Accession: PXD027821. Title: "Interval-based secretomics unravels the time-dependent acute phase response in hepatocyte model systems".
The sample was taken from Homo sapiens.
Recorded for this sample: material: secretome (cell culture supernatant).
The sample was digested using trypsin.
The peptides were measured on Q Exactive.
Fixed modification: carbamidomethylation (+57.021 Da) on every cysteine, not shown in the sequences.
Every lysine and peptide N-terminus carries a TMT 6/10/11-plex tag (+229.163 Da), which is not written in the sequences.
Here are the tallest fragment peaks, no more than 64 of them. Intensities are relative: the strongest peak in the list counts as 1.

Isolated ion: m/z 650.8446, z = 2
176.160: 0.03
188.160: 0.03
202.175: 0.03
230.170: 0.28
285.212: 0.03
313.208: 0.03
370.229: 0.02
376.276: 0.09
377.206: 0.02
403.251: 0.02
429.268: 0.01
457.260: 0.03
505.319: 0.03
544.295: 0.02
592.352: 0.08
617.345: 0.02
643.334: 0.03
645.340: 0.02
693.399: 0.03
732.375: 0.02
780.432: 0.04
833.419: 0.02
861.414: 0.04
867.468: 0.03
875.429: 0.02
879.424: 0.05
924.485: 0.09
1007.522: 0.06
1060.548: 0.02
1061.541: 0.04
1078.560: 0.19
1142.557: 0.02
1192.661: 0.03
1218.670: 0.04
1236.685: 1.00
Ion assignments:
mz,ion
376.28,y1
505.32,y2
592.35,y3
693.40,y4
780.43,y5
867.47,y6
924.49,y7
377.21,b1
370.23,b2-CH4SO
457.26,b3-CH4SO
544.30,b4-CH4SO
645.34,b5-CH4SO
732.38,b6-CH4SO
861.41,b7-CH4SO
230.17,intact tag
Proposed peptides:
- M[+15.9949]GSSTSEK, 0.99
Modified residues: oxidation on M1 | Chemical formula: C47[13C]8H95N11[15N]2O20S | Calculated mass: 1299.6746 Da | Explained intensity: 33% | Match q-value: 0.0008 | Taxon: Homo sapiens | Neutral mass: 1299.675 Da | Order not shown by the fragments: none